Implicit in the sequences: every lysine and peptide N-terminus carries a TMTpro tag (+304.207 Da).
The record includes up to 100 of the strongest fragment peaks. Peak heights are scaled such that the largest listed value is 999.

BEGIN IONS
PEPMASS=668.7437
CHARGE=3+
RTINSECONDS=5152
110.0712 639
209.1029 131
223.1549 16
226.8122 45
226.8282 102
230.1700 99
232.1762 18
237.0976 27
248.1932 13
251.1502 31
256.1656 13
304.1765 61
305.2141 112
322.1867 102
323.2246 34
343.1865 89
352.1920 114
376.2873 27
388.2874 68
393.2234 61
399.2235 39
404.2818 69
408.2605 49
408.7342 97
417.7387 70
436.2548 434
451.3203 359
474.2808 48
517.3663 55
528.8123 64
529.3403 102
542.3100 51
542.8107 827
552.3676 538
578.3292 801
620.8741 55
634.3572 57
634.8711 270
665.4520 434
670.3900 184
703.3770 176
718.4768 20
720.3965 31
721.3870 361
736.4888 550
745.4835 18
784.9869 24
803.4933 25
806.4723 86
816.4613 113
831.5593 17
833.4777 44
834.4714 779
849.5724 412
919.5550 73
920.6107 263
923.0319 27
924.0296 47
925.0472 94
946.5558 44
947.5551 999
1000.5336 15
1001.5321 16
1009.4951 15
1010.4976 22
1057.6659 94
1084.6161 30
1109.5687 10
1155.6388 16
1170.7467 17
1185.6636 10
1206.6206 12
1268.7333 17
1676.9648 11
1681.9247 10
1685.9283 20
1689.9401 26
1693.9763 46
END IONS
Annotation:
| m/z | ion |
|---|---|
| 110.0712 | immonium H |
| 209.1029 | HA internal |
| 223.1549 | IH-CO internal |
| 251.1502 | IH internal |
| 256.1656 | ALA internal |
| 305.2141 | whole tag |
| 322.1867 | IHA internal |
| 393.2234 | HALA internal |
| 399.2235 | PTSL internal |
| 408.2605 | a1 |
| 436.2548 | b1 |
| 451.3203 | y1 |
| 529.3403 | y7++ |
| 542.8107 | b7++ |
| 552.3676 | y2 |
| 578.3292 | b8++ |
| 634.3572 | b3 |
| 634.8711 | b9++ |
| 665.4520 | y3 |
| 670.3900 | b10++ |
| 703.3770 | b4-H2O |
| 718.4768 | y4-H2O |
| 721.3870 | b4 |
| 736.4888 | y4 |
| 784.9869 | y12++ |
| 806.4723 | a5 |
| 816.4613 | b5-H2O |
| 831.5593 | y5-H2O |
| 834.4714 | b5 |
| 849.5724 | y5 |
| 919.5550 | a6 |
| 920.6107 | y6 |
| 947.5551 | b6 |
| 1057.6659 | y7 |
| 1084.6161 | b7 |
| 1170.7467 | y8 |
| 1268.7333 | b9 |
ID: MPTSLIHALALTK, probability 99%
Calculated monoisotopic mass: 2003.2098 Da
Precursor mass error: -0.3 ppm
Intensity explained: 84%
Backbone bonds with an ion: 11 of 12
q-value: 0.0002
Measured neutral mass: 2003.209 Da

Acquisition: The protease here was trypsin. These spectra were measured on Orbitrap Fusion Lumos.